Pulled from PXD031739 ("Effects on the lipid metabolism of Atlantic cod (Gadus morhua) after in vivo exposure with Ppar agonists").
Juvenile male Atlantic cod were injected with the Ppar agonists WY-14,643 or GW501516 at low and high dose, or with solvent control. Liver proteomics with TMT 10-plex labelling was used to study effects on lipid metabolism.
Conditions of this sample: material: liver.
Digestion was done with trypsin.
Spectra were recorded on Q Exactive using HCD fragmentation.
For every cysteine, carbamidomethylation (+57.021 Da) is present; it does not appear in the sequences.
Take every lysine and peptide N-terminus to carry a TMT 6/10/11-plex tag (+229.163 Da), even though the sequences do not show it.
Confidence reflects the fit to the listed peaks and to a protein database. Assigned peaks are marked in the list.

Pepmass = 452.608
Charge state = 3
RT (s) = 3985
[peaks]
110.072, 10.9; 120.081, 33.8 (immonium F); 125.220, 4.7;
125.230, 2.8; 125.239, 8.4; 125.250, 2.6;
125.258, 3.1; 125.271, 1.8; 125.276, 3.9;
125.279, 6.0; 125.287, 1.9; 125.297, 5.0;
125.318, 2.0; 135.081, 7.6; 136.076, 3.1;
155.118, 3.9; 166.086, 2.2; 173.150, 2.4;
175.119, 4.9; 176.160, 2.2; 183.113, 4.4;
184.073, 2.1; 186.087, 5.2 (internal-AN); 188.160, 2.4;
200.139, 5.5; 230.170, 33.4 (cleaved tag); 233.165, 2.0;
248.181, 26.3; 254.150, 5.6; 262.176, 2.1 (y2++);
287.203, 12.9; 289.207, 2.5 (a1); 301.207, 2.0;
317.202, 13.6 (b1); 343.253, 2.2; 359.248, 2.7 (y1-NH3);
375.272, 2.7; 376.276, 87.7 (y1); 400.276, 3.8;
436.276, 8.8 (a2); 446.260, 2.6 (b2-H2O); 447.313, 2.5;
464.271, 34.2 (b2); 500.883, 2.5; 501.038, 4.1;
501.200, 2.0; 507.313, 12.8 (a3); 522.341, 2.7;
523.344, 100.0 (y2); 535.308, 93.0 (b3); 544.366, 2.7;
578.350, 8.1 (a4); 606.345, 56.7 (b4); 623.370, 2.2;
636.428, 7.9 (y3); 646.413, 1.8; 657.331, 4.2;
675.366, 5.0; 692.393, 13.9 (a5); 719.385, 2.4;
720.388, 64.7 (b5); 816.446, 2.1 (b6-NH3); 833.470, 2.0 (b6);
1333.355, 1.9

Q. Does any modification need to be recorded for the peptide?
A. Nope.

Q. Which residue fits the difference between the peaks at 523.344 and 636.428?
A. gap=113.084; residue=leucine or isoleucine (L/I); residue mass=113.084

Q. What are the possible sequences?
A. SFAANIFK - confident, 99%

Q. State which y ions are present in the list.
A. y1, y2 and y3.

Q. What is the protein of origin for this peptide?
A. Very long-chain specific acyl-CoA dehydrogenase, mitochondrial (acadvl, A0A8C5BSU8), residues 73 to 80.

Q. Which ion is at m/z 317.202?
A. m/z 317.202 represents b1, namely the first residue (S), charge 1+.

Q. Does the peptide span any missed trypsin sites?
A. It has none.